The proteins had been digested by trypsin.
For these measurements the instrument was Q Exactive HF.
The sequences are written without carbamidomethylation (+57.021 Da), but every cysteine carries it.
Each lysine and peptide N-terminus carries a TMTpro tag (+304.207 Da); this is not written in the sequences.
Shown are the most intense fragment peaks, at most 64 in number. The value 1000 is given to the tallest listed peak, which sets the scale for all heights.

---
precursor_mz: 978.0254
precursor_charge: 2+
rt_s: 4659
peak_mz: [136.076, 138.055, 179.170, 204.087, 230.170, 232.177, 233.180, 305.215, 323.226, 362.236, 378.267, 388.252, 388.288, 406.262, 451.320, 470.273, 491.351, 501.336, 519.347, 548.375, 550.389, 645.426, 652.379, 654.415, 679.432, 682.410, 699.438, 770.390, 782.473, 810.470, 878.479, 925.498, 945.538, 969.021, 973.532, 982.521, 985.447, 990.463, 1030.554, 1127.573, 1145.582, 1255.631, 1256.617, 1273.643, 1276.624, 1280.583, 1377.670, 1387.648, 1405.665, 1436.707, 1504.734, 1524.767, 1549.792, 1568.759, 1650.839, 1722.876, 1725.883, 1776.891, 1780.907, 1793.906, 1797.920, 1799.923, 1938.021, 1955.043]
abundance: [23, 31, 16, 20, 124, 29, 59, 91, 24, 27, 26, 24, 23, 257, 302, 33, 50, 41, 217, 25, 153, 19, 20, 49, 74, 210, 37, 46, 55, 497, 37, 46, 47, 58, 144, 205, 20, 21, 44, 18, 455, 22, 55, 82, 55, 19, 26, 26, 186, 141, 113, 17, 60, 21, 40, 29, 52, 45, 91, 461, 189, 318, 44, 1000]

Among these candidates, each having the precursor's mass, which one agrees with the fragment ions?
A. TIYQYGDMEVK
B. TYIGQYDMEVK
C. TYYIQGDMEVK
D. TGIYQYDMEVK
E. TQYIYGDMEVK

Choose A, TIYQYGDMEVK.

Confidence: confident, 99%
Ions assigned: 136.076 is imm. Y, 305.215 is whole tag, 378.267 is a1, 406.262 is b1, 451.320 is y1, 491.351 is a2, 501.336 is b2-H2O, 519.347 is b2, 550.389 is y2, 654.415 is a3, 679.432 is y3, 682.410 is b3, 782.473 is a4, 810.470 is b4, 925.498 is y5, 945.538 is a5, 969.021 is prec-H2O++, 973.532 is b5, 982.521 is y6, 1030.554 is b6, 1127.573 is b7-H2O, 1145.582 is b7, 1255.631 is y8-H2O, 1256.617 is y8-NH3, 1273.643 is y8, 1276.624 is b8, 1377.670 is a9, 1387.648 is b9-H2O, 1405.665 is b9, 1436.707 is y9, 1504.734 is b10, 1549.792 is y10, 1955.043 is prec